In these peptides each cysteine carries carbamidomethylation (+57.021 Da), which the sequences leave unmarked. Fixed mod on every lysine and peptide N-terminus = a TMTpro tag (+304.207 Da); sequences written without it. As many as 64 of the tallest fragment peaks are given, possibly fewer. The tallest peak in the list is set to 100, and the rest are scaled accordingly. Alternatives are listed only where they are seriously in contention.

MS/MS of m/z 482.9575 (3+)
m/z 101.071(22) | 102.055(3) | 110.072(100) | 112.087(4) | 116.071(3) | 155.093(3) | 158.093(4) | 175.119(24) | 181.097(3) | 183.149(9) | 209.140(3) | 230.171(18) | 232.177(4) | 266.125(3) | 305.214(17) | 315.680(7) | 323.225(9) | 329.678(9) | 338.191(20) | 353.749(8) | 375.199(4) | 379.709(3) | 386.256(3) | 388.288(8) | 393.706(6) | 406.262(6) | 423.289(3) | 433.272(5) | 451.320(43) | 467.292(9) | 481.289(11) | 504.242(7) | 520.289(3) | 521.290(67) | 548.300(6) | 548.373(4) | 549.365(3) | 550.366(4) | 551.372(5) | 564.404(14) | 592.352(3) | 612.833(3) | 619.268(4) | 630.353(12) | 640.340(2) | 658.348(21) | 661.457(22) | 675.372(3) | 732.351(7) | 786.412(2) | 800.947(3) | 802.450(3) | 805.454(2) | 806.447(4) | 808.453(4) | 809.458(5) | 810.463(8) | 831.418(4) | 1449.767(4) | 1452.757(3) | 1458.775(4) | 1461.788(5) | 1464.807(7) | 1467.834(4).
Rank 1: TDHQPIK
Assignment confidence: 0.99
Alternative assignments: none found
Modifications: only the fixed ones; Chemical formula: C52[13C]14H109N13[15N]4O18; Precursor mass error: +1.3 ppm; Explained intensity: 55%; Bonds covered: 6 of 6; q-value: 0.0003; Observed mass: 1445.851 Da
Identified fragments:
ion	m/z
y1	451.32
y2	564.40
y3	661.46
b1	406.26
b2	521.29
b3	658.35
b3^2	329.68
b4	786.41
b4^2	393.71
b3-H2O	640.34
a3	630.35
internal HQ	266.13
imm(Q)	101.07
imm(H)	110.07
whole tag	305.21

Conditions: Sample source (organism): Arabidopsis thaliana. Sample conditions: material: seedlings; medium: MS solid medium. Digestion: trypsin. The mass spectrometer used was Q Exactive HF, with HCD as the fragmentation method.